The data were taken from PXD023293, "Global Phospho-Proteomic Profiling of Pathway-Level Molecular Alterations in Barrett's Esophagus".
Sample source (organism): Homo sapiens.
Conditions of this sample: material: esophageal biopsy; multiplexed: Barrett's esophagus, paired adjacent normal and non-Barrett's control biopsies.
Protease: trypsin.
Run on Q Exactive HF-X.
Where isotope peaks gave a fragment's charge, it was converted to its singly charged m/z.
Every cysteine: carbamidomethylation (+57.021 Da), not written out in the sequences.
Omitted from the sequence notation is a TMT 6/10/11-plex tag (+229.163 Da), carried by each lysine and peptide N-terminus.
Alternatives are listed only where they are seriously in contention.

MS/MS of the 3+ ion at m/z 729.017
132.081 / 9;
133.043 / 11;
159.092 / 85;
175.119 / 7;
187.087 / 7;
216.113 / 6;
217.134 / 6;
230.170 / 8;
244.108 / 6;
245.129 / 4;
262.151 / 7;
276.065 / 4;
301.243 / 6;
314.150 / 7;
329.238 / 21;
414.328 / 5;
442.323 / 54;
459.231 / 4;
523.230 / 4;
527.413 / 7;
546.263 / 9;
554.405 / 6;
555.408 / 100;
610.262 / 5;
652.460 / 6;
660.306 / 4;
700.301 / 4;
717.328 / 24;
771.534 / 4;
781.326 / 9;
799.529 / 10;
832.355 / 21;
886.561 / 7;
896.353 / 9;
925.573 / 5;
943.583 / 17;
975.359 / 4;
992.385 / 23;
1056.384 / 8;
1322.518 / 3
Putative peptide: VIIPFSGWCDGNSNM(ox)SR
ID confidence: very high
Matched intensity: 93%; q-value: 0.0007; Protein match: Plakophilin-1 (PKP1, Q13835); Organism: Homo sapiens; Order taken from the database: G11-N12, N14-M15
Peak labels:
mz,ion
133.043,immonium C(cam)
159.092,immonium W
175.119,y1
216.113,int GW-CO
217.134,int PF-CO
230.170,tag ion
244.108,int GW
245.129,int PF
262.151,y2
276.065,int CD
301.243,a1
329.238,b1
414.328,a2
442.323,b2
459.231,y4-CH4SO
523.230,y4
527.413,a3
546.263,y5-CH4SO
555.408,b3
610.262,y5
652.460,b4
660.306,y6-CH4SO
717.328,y7-CH4SO
771.534,a5
781.326,y7
799.529,b5
832.355,y8-CH4SO
886.561,b6
896.353,y8
925.573,b7-H2O
943.583,b7
992.385,y9-CH4SO
1056.384,y9
1322.518,y12-CH4SO